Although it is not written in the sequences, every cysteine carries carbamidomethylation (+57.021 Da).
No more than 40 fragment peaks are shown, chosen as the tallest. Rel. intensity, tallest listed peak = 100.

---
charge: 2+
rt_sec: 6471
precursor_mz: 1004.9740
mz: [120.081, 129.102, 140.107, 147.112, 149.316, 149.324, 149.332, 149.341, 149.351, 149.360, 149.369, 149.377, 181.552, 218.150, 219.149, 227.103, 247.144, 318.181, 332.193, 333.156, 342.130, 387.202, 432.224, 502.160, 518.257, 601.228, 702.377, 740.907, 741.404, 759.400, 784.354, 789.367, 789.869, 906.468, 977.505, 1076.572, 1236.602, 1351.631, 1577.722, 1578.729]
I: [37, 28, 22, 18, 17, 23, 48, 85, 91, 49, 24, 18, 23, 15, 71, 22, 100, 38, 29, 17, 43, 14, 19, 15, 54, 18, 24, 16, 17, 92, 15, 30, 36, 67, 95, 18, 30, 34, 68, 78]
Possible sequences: {"VFANPEDCVAFGK(+56.03)GENAK": 0.90}
Chemical formula: C88H133N23O29S
Precursor mass error: -1.3 ppm
Matched intensity: 70%
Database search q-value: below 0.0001
Peaks accounted for: 120.08 -> imm(F), 129.10 -> y1-H2O, 147.11 -> y1, 218.15 -> y2, 219.15 -> a2, 227.10 -> internal-PE, 247.14 -> b2, 318.18 -> b3, 332.19 -> y3, 333.16 -> internal-FAN, 342.13 -> internal-PED, 432.22 -> b4, 502.16 -> internal-PEDC, 518.26 -> y5, 601.23 -> internal-PEDCV, 702.38 -> y6, 759.40 -> y7, 789.37 -> y14^2, 789.87 -> y14^2+i, 906.47 -> y8, 977.51 -> y9, 1076.57 -> y10, 1236.60 -> y11, 1351.63 -> y12, 1577.72 -> y14, 1578.73 -> y14+i

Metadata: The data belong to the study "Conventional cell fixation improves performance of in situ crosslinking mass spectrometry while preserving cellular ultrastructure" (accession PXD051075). The study's record names Escherichia coli and Homo sapiens. Recorded for this sample: strain: A549; material: cells; treatment: 4% formaldehyde fixation; dose: 1 mM labeling reagent; time: 30 min labeling; medium: Ham's F-12K with 10% FBS. Digestion was done with trypsin. Recorded with HCD fragmentation (instrument: Orbitrap Eclipse).